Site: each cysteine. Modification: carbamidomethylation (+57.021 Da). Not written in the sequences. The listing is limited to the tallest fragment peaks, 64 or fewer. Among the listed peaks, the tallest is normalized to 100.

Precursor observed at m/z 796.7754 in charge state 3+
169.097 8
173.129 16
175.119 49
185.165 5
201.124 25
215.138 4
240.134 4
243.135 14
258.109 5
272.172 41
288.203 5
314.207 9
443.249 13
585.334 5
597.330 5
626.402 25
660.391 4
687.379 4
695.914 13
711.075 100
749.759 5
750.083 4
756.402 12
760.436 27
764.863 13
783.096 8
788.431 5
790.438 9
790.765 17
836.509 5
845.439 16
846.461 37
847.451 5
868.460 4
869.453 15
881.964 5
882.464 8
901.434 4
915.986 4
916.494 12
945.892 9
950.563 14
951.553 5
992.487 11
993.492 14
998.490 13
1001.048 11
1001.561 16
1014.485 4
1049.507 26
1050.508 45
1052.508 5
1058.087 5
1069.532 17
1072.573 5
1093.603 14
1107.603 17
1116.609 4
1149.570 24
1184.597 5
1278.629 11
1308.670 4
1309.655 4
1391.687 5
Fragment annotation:
  175.119 y1 +R
  626.402 y6
  660.391 y13++
  695.914 y14++ +A
  760.436 y15++ +E
  846.461 y17++ +GD
  711.075 y21+++
  258.109 b3 +AAD
  869.453 b9
  998.490 b10 +E
  1069.532 b11 +A
  1308.670 b14 +PAA
  881.964 b18++
  1107.603 b23++
  836.509 y8-NH3
  950.563 y9-NH3
  915.986 y18-NH3++
  1001.048 y20-NH3++
  1052.508 b11-NH3
  1149.570 b12-NH3
  790.765 precursor-H2O+++
  240.134 int. APA
  882.464 b18++ isotope
Rank 1: AADLGLRGDEAPAALNARPGLLAR
Reliability: probable
PTMs: none | Formula: C102H174N34O32 | Theoretical neutral mass: 2387.3033 Da | Share of listed intensity explained: 49% | Backbone bonds with an ion: 8 of 23 | Taxon: Frankia alni | Residues the ladder does not order: A1-D3, L4-R7, G8-D9, P12-A14, L15-R18, P19-A23

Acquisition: Sampled organism(s): Frankia alni ACN14a. Recorded for this sample: strain: ACN14a. The digest was prepared with trypsin. Spectra were acquired on Q Exactive.